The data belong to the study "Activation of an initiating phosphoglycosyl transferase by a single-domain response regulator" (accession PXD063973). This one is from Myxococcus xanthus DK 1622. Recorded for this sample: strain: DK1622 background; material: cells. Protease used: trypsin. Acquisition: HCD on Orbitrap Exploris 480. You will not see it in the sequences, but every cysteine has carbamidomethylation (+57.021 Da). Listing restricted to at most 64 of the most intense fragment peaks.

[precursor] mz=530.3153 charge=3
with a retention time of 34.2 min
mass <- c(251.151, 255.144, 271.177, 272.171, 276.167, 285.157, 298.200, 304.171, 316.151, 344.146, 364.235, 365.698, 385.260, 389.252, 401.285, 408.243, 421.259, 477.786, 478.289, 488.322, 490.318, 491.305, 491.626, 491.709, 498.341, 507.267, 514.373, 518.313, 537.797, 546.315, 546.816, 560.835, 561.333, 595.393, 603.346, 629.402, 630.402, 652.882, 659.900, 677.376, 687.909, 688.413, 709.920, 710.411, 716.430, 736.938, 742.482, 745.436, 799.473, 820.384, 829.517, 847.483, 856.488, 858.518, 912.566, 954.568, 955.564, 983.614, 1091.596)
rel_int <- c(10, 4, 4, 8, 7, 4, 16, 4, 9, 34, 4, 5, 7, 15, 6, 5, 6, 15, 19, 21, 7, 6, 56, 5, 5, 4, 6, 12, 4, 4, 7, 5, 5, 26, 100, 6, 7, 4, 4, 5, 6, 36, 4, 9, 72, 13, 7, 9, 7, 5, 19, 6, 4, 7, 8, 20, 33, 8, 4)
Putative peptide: VANALHALGFPLLPR
Confidence: 99%
Mods: none | Chemical formula: C75H121N21O17 | Theoretical neutral mass: 1587.9249 Da | Share of listed intensity explained: 18% | Bond coverage: 12 of 14 | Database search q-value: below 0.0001 | Protein match: Serine O-acetyltransferase (MXAN_1572, Q1DBZ9) | Organism: Myxococcus xanthus | Observed mass: 1587.924 Da | Residues whose order the peaks leave open: A4-L5, P14-R15
Explained peaks: y2+ = 272.17, y3+ = 385.26, y4+ = 498.34, y5+ = 595.39, y5++ = 298.20, y7+ = 799.47, y8+ = 912.57, y9+ = 983.61, y10++ = 560.84, y13++ = 709.92, y14++ = 745.44, b3+ = 285.16, b7+ = 677.38, b9+ = 847.48, b11+ = 1091.60, y2-NH3+ = 255.14, b11-NH3++ = 537.80, y10++ isotope = 561.33
Probable co-eluting peptide: DDLLDVLTR/2 at m/z 530.29, with y2+ = 276.17, b3+ = 344.15, y3+ = 389.25, y4+ = 488.32, y5+ = 603.35, y6+ = 716.43, y7+ = 829.52